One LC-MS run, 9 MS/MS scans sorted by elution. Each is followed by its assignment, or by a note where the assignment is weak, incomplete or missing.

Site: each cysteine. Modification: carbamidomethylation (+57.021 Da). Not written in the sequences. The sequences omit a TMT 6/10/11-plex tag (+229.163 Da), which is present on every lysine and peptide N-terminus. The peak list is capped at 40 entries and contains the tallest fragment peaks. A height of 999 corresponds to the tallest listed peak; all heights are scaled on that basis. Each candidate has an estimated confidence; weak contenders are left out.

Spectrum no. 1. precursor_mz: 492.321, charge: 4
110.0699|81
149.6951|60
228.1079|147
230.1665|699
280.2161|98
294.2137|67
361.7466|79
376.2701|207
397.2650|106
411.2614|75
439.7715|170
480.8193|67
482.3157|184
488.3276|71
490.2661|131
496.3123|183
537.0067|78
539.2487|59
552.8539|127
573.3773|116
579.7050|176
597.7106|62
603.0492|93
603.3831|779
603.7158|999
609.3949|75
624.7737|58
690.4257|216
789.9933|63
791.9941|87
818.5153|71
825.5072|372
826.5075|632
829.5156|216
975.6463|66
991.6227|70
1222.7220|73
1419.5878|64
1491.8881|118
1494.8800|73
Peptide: KYAGLLEKK, 0.99
Source protein: Platelet-activating factor acetylhydrolase IB subunit beta (Pafah1b1, P63005); Position in protein: 46-54
Peak assignments: 230.1665 = intact tag; 294.2137 = b1 2+; 376.2701 = y1; 411.2614 = b3 2+; 439.7715 = b4 2+; 488.3276 = y4 2+; 496.3123 = b5 2+; 552.8539 = b6 2+; 573.3773 = y6 2+; 690.4257 = y8 2+; 975.6463 = y4; 991.6227 = b5

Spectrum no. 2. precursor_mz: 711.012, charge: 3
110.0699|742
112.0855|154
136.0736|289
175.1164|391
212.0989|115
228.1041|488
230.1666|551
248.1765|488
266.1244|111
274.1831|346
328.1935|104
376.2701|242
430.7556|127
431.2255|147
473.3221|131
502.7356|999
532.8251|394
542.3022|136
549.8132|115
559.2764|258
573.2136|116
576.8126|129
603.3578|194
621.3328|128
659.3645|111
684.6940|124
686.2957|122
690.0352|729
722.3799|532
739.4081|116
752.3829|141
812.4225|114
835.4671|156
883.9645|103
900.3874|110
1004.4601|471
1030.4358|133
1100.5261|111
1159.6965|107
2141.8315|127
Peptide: unidentified

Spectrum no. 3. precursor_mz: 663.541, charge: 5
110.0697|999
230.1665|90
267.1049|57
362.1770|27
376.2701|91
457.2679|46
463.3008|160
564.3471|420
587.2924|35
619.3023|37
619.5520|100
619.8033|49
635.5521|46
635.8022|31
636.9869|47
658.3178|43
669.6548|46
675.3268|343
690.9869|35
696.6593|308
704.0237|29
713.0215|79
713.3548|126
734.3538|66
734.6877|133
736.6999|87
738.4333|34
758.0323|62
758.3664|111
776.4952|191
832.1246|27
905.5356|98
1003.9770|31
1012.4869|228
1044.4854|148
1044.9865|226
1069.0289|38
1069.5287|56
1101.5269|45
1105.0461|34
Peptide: RLQEANM[+15.9949]RLEQENDDLAHELVTSK, 0.90
Source protein: Rab GTPase-activating protein 1 (Rabgap1, A2AWA9); Position in protein: 839-862
Peak assignments: 110.0697 = Imm-H; 230.1665 = intact tag; 267.1049 = internal HE; 376.2701 = y1; 463.3008 = y2; 564.3471 = y3; 658.3178 = b14 3+; 696.6593 = b15 3+; 734.3538 = b16 3+; 734.6877 = b16 3+ iso1; 738.4333 = b4-H2O; 758.0323 = b17 3+; 758.3664 = b17 3+ iso1; 776.4952 = y5; 905.5356 = y6; 1044.4854 = b15 2+; 1044.9865 = b15 2+ iso1; 1105.0461 = y17-NH3 2+

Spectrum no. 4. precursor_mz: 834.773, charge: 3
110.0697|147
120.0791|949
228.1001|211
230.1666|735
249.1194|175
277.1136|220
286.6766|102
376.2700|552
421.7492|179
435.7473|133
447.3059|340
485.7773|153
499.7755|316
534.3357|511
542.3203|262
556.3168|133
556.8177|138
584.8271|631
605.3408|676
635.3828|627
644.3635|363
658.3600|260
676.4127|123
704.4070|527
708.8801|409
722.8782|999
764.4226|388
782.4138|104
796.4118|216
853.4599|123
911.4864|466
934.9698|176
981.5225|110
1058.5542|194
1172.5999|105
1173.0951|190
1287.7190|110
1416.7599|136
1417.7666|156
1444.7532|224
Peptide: GQRLGEQLGFEFFETSAK, 0.99
Source protein: Ras-related protein Rab-3C (Rab3c, P62823); Position in protein: 158-175
Peak assignments: 120.0791 = Imm-F; 230.1666 = intact tag; 249.1194 = internal FE-CO; 277.1136 = internal FE; 376.2700 = y1; 435.7473 = b6 2+; 447.3059 = y2; 499.7755 = b7 2+; 534.3357 = y3; 556.3168 = b8 2+; 556.8177 = b8 2+ iso1; 584.8271 = b9 2+; 635.3828 = y4; 658.3600 = b10 2+; 722.8782 = b11 2+; 764.4226 = y5; 796.4118 = b12 2+; 853.4599 = b6-NH3; 911.4864 = y6; 981.5225 = b7-NH3; 1058.5542 = y7; 1416.7599 = a11; 1417.7666 = a11 iso1; 1444.7532 = b11

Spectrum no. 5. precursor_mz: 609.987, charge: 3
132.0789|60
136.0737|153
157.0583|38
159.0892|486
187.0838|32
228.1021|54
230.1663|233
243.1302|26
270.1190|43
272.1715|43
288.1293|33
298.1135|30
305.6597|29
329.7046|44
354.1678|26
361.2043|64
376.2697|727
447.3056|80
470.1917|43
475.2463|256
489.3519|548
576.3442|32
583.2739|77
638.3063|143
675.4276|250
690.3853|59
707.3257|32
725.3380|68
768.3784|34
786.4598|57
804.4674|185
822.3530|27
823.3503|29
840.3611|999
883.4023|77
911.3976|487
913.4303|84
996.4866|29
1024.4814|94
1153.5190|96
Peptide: MNYSDAIEWLK, 0.99
Source protein: Asparagine--tRNA ligase, cytoplasmic (Nars1, Q8BP47); Position in protein: 402-412
Peak assignments: 136.0737 = Imm-Y; 159.0892 = Imm-W; 230.1663 = intact tag; 243.1302 = internal IE; 329.7046 = y3-NH3 2+; 361.2043 = b1; 376.2697 = y1; 475.2463 = b2; 489.3519 = y2; 638.3063 = b3; 675.4276 = y3; 707.3257 = b4-H2O; 725.3380 = b4; 786.4598 = y4-H2O; 804.4674 = y4; 822.3530 = b5-H2O; 840.3611 = b5; 883.4023 = a6; 911.3976 = b6; 996.4866 = a7; 1024.4814 = b7; 1153.5190 = b8

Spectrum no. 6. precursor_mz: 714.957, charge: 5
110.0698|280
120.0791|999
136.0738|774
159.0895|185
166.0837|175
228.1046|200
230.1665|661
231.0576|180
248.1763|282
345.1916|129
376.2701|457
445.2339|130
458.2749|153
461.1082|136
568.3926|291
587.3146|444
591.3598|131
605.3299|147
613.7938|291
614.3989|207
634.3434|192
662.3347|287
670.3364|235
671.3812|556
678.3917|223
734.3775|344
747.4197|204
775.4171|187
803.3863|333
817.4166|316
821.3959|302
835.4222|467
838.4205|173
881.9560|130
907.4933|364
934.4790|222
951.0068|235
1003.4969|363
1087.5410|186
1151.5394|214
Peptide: DLEFTIYDDDDVSPFLDGLEERPQRK, 0.90
Source protein: Proteasome subunit alpha type-1 (Psma1, Q9R1P4); Position in protein: 218-243
Peak assignments: 120.0791 = Imm-F; 136.0738 = Imm-Y; 230.1665 = intact tag; 345.1916 = b1; 376.2701 = y1; 445.2339 = internal SPFL; 458.2749 = b2; 461.1082 = internal DDDD; 587.3146 = b3; 605.3299 = y13 3+; 634.3434 = y14 3+; 671.3812 = y9 2+; 734.3775 = b4; 817.4166 = b5-H2O; 835.4222 = b5; 907.4933 = y13 2+; 951.0068 = y14 2+

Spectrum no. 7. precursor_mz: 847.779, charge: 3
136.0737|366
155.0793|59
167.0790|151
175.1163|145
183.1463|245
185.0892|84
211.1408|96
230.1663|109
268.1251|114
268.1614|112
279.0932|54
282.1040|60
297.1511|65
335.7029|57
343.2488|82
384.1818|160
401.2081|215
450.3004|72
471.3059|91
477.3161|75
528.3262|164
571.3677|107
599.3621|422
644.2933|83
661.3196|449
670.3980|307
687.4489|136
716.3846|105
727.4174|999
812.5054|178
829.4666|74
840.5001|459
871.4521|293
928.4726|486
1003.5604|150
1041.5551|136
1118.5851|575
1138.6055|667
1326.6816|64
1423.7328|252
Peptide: LGAGAAGLYDPSTPLGPLPYPER, 0.99
Source protein: SH3 and multiple ankyrin repeat domains protein 3 (Shank3, Q4ACU6); Position in protein: 862-884
Peak assignments: 136.0737 = Imm-Y; 155.0793 = internal GP; 167.0790 = internal PS-H2O; 175.1163 = y1; 183.1463 = internal PL-CO; 185.0892 = internal PS; 211.1408 = internal PL; 230.1663 = intact tag; 268.1614 = internal PLG; 279.0932 = internal YD; 343.2488 = b1; 384.1818 = y3-NH3; 401.2081 = y3; 471.3059 = b3; 528.3262 = b4; 571.3677 = a5; 599.3621 = b5; 644.2933 = y5-NH3; 661.3196 = y5; 670.3980 = b6; 727.4174 = b7; 812.5054 = a8; 840.5001 = b8; 871.4521 = y7; 928.4726 = y8; 1003.5604 = b9; 1041.5551 = y9; 1118.5851 = b10; 1138.6055 = y10; 1326.6816 = y12; 1423.7328 = y13

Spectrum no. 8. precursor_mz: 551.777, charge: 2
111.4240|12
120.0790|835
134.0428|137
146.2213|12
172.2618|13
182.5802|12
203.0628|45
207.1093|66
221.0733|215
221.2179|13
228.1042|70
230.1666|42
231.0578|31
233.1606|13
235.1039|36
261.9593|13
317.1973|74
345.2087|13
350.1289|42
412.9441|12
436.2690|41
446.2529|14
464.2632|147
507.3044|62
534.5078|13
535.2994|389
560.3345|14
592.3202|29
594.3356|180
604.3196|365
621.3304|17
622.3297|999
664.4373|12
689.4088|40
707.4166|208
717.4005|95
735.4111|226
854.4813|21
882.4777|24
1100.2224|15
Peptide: SFASLFSD, 0.99
Peak assignments: 120.0790 = Imm-F; 134.0428 = y1; 203.0628 = y2-H2O; 207.1093 = internal FS-CO; 221.0733 = y2; 230.1666 = intact tag; 235.1039 = internal FS; 317.1973 = b1; 350.1289 = y3-H2O; 436.2690 = a2; 446.2529 = b2-H2O; 464.2632 = b2; 507.3044 = a3; 535.2994 = b3; 594.3356 = a4; 604.3196 = b4-H2O; 622.3297 = b4; 707.4166 = a5; 717.4005 = b5-H2O; 735.4111 = b5; 854.4813 = a6; 882.4777 = b6

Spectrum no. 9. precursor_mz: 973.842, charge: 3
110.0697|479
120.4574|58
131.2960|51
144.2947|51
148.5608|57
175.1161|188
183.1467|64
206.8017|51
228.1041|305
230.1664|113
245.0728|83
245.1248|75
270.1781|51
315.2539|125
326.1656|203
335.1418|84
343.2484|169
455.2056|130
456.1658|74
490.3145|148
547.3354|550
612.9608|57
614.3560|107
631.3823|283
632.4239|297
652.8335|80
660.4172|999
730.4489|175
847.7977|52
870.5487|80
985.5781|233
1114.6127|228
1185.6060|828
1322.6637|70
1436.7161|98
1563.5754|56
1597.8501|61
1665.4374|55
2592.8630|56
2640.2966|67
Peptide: IFGIPLDELQQGGHPDNEVPFIVR, 0.99
Source protein: Protein FAM13B (Fam13b, Q8K2H3); Position in protein: 20-43
Peak assignments: 110.0697 = Imm-H; 175.1161 = y1; 230.1664 = intact tag; 245.0728 = internal DE; 245.1248 = internal PF; 315.2539 = a1; 326.1656 = internal PLD; 343.2484 = b1; 455.2056 = internal PLDE; 456.1658 = internal PDNE; 490.3145 = b2; 547.3354 = b3; 614.3560 = y5-NH3; 631.3823 = y5; 632.4239 = a4; 652.8335 = y11-H2O 2+; 660.4172 = b4; 730.4489 = y6; 870.5487 = b6; 985.5781 = b7; 1114.6127 = b8; 1185.6060 = y10; 1322.6637 = y11; 1436.7161 = y13; 1597.8501 = b13

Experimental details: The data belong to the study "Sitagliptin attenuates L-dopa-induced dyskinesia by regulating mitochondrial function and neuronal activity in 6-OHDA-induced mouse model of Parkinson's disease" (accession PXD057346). Sampled organism(s): Mus musculus. Conditions of this sample: run type: fraction series; material: striatum; mixed conditions: vehicle + L-dopa and sitagliptin + L-dopa; fraction: fraction 09. Peptides were generated by digestion with trypsin. Instrument: Orbitrap Exploris 240, HCD.